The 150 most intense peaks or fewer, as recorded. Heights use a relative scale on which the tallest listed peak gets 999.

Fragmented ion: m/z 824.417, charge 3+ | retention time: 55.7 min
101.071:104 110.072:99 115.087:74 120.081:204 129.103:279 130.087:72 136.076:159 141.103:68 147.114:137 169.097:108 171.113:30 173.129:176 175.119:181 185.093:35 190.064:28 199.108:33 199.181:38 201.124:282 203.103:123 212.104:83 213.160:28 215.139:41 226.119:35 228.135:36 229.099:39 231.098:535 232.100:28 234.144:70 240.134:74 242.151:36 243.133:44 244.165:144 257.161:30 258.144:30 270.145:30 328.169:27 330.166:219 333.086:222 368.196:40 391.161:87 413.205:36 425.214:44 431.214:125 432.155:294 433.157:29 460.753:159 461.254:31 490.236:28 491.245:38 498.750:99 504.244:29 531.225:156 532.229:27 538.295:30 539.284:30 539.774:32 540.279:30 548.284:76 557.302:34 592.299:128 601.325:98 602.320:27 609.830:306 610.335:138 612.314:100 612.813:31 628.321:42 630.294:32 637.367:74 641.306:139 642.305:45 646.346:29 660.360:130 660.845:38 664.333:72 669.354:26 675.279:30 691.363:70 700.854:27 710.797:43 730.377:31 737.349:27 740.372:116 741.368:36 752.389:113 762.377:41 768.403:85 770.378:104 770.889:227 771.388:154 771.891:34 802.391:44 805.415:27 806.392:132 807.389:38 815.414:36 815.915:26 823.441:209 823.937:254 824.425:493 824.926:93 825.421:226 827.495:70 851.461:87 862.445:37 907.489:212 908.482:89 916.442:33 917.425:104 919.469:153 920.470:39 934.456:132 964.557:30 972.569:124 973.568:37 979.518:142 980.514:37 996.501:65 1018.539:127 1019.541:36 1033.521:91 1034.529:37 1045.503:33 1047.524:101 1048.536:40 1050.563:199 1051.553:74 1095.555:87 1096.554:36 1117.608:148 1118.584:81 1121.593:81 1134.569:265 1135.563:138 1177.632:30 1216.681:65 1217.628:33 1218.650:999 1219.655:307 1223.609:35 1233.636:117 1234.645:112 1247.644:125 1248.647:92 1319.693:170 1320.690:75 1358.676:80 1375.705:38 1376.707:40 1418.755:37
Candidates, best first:
* KGNKEPNPMVQLSIQDVTQESK with an M+1 precursor 90%
Elemental formula: C104H176N30O37S
Calculated monoisotopic mass: 2469.2533 Da
Bond coverage: 14 of 21
From protein: Extended synaptotagmin-1 (ESYT1, Q9BSJ8)
Observed mass: 2470.229 Da (M+1 peak)
Stretches of unproven order: K1-E5, P6-N7, P8-M9, Q19-E20
Labelled peaks:
129.103	y_1-H2O
1134.569	y_10
1319.693	b_12-NH3
1135.563	y_10 13C
147.114	y_1
806.392	y_7
934.456	y_8
592.299	y_5
1247.644	y_11
169.097	b_2-NH3
101.071	imm Q
917.425	y_8-NH3
1047.524	y_9
612.314	b_11++
498.750	b_9++
1248.647	y_11 13C
1095.555	b_10
768.403	b_7
1358.676	y_12-NH3
548.284	b_10++
1320.690	b_12-NH3 13C
130.087	y_1-NH3
234.144	y_2
691.363	y_6
996.501	b_9
1376.707	y_12 13C
1048.536	y_9 13C
1375.705	y_12
807.389	y_7 13C
491.245	y_4
1096.554	b_10 13C
1223.609	b_11
557.302	b_5
916.442	y_8-H2O
539.774	b_10-NH3++
612.813	b_11++ 13C
270.145	b_5-H2O++
540.279	b_10-NH3++ 13C
539.284	b_5-H2O
490.236	b_9-NH3++
328.169	int. PMV
Probably co-isolated: TEVTPAAQVDVLYSR, 2+, precursor 824.93. Ions: y_1 175.119, b_2 231.098, b_3 330.166, y_3 425.214, b_4 431.214, y_4 538.295, y_5 637.367, y_6 752.389, y_7 851.461, y_8 979.518, y_9 1050.563, y_10 1121.593, y_11 1218.650, y_13 1418.755

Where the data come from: The sample comes from Homo sapiens. Sample conditions: material: liver tissue; method: LC-MS/MS, Q Exactive HF. Enzyme used for proteolysis: trypsin. The method of fragmentation was HCD.